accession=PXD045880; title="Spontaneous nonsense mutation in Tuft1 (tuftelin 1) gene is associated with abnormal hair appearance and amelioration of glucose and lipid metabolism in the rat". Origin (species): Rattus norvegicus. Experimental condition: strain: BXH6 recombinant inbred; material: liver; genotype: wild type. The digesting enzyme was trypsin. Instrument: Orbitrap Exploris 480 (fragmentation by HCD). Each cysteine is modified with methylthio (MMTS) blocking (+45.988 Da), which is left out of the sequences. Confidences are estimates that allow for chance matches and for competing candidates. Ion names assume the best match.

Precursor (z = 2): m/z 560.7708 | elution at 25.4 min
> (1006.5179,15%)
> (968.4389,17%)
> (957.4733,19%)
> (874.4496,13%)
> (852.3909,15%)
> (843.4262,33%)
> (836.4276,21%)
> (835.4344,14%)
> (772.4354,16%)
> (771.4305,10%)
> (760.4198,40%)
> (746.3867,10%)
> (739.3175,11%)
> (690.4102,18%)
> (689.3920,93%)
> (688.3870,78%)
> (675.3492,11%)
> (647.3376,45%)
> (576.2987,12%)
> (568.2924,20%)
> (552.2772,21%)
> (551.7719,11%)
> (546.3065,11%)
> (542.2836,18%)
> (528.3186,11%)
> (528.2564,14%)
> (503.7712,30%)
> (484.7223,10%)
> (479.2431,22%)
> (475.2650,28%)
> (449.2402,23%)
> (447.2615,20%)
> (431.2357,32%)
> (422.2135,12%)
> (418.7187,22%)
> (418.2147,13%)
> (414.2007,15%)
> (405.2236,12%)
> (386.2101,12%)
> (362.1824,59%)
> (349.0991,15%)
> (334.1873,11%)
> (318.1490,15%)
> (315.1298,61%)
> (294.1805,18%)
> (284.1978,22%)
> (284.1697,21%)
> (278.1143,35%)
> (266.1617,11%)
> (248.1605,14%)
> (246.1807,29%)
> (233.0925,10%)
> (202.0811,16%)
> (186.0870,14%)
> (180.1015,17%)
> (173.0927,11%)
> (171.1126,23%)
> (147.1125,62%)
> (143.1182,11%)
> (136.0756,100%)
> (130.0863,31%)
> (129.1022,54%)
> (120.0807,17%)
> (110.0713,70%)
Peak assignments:
y1	147.1125
y2	294.1805
y3	431.2357
y4	568.2924
y6	843.4262
y6 2+	422.2135
y7	957.4733
y7 2+	479.2431
b2	278.1143
y1-H2O	129.1022
y1-NH3	130.0863
precursor-H2O 2+	551.7719
imm H	110.0713
imm F	120.0807
imm Y	136.0756
Rank 1: YNFQHHFK
Probability: 99%
Mods: none
Calculated monoisotopic mass: 1119.5250 Da
Mass error: +1.8 ppm
Share of listed intensity explained: 34%
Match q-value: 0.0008
Source protein: Inter alpha-trypsin inhibitor, heavy chain 4 (Itih4, F7EYF5)
Position in protein: 480-487
Precursor neutral mass: 1119.527 Da
Residues whose order the peaks leave open: F3-Q4